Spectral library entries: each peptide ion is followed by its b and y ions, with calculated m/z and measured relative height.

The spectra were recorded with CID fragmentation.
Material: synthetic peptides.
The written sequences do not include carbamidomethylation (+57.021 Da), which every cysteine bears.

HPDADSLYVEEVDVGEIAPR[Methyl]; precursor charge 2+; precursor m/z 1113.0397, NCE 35
-----
357.224 (90) (y3)
421.183 (20) (b4)
470.309 (190) (y4)
536.210 (130) (b5)
599.351 (90) (y5)
614.314 (20) (y11^2+)
623.242 (10) (b6)
628.775 (30) (b11^2+)
656.373 (380) (y6)
736.326 (140) (b7)
745.380 (20) (y13^2+)
755.441 (1000) (y7)
813.868 (30) (b15^2+)
845.438 (20) (y15^2+)
870.468 (420) (y8)
899.389 (240) (b8)
902.952 (10) (y16^2+)
934.931 (10) (b17^2+)
938.470 (10) (y17^2+)
969.536 (390) (y9)
970.450 (70) (b18^2+)
998.458 (240) (b9)
1018.976 (30) (b19^2+)
1044.510 (790) (y19^2+)
1098.579 (400) (y10)
1127.500 (130) (b10)
1227.622 (740) (y11)
1256.543 (160) (b11)
1326.690 (570) (y12)
1355.611 (300) (b12)
1470.638 (380) (b13)
1489.753 (660) (y13)
1569.707 (210) (b14)
1602.837 (110) (y14)
1626.728 (30) (b15)
1689.869 (540) (y15)
1755.771 (60) (b16)
1804.896 (80) (y16)
1868.855 (100) (b17)
1875.933 (760) (y17)
1939.892 (110) (b18)
1990.960 (790) (y18)
-----

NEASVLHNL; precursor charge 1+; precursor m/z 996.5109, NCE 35
-----
315.130 (20) (b3)
383.204 (490) (y3)
496.288 (490) (y4)
595.356 (50) (y5)
614.314 (190) (b6)
682.388 (220) (y6)
751.373 (850) (b7)
753.425 (480) (y7)
865.416 (1000) (b8)
882.468 (80) (y8)
-----

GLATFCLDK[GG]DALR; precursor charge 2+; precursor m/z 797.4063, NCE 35
-----
242.150 (20) (b3)
288.203 (90) (y2)
343.198 (90) (b4)
359.240 (350) (y3)
416.220 (70) (y6^2+)
472.762 (260) (y7^2+)
474.267 (380) (y4)
490.266 (90) (b5)
552.777 (190) (y8^2+)
618.290 (90) (b10^2+)
626.311 (360) (y9^2+)
650.297 (130) (b6)
653.808 (60) (b11^2+)
676.835 (1000) (y10^2+)
710.350 (70) (b12^2+)
712.354 (500) (y11^2+)
716.405 (570) (y5)
763.381 (170) (b7)
768.896 (270) (y12^2+)
831.432 (630) (y6)
878.408 (190) (b8)
944.516 (550) (y7)
1104.547 (870) (y8)
1120.546 (190) (b9)
1235.573 (190) (b10)
1251.615 (430) (y9)
1306.610 (110) (b11)
1352.663 (130) (y10)
1419.694 (170) (b12)
1423.700 (20) (y11)
-----

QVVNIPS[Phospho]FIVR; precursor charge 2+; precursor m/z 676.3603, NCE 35
-----
228.134 (50) (b2)
274.187 (40) (y2)
327.203 (60) (b3)
387.271 (40) (y3)
399.699 (10) (y6^2+)
441.246 (50) (b4)
456.241 (20) (y7^2+)
513.263 (40) (y8^2+)
534.340 (40) (y4)
554.330 (230) (b5)
562.797 (50) (y9^2+)
612.331 (50) (y10^2+)
701.338 (250) (y5)
798.391 (1000) (y6)
911.475 (100) (y7)
965.449 (20) (b8)
1025.518 (150) (y8)
1078.533 (10) (b9)
1124.586 (110) (y9)
1177.602 (20) (b10)
-----